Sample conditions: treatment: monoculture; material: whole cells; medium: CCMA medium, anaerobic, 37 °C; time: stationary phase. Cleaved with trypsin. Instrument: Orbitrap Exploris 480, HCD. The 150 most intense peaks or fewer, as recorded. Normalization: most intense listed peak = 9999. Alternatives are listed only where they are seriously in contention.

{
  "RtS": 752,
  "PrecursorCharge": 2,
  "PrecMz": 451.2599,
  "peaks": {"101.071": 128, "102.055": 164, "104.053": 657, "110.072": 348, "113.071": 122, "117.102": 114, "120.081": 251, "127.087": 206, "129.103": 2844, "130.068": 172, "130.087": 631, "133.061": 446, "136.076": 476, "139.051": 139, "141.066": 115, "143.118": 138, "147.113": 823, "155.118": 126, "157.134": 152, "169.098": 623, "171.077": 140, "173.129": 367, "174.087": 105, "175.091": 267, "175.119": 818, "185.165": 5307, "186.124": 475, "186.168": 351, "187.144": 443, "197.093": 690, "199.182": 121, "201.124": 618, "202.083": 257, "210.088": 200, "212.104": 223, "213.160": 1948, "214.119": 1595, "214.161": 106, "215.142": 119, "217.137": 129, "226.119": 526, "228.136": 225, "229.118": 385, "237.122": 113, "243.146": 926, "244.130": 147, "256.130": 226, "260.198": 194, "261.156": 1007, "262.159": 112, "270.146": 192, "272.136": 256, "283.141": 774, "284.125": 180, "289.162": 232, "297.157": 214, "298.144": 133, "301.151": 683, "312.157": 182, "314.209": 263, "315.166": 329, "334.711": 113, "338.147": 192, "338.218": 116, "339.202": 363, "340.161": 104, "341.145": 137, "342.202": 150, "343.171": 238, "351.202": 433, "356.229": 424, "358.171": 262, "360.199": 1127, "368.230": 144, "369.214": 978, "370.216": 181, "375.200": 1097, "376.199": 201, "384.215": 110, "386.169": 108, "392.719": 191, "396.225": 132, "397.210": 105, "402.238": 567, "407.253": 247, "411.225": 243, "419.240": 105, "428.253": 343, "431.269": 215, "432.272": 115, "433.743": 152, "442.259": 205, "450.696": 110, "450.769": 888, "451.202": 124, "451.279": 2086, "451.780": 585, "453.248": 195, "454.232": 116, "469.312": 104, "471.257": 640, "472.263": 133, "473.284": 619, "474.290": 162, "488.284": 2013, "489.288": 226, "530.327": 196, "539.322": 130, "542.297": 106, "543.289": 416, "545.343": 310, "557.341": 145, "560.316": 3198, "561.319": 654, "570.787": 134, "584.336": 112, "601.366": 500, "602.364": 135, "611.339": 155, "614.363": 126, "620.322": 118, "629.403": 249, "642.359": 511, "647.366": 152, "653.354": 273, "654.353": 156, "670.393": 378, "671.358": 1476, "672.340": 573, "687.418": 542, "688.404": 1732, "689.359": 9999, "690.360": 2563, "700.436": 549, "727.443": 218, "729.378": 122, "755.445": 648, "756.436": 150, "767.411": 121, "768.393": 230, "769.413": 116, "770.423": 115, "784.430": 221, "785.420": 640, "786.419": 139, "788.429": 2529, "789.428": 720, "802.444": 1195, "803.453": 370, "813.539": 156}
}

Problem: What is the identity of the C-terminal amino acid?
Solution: Arginine, R.

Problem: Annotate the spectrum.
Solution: y1+ +R (175.12), y2+ +N (289.16), y3+ +A (360.20), y4+ +I (473.28), y5+ +S (560.32), y6+ +E (689.36), y7+ +V (788.43), b2+ +IV (213.16), b3+ +E (342.20), y2-NH3+ (272.14), y3-NH3+ (343.17), y5-NH3+ (543.29), b4-H2O+ (411.23), a2+ (185.17), a3+ (314.21), int(SI-CO) (173.13), int(SI) (201.12), int(VE) (229.12), E immonium (102.06), a2+ isotope (186.17), y4+ isotope (474.29), y5+ isotope (561.32), y6+ isotope (690.36), y7+ isotope (789.43)

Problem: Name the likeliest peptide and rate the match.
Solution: IVESIANR - 98%
Probably mixed in: VNSILNKN/2 at m/z 451.26, with y1+ (133.06), b2+ (214.12), y2+ (261.16), b3+ (301.15), y3+ (375.20), y4+ (488.28), y5+ (601.37), y6+ (688.40), y7+ (802.44)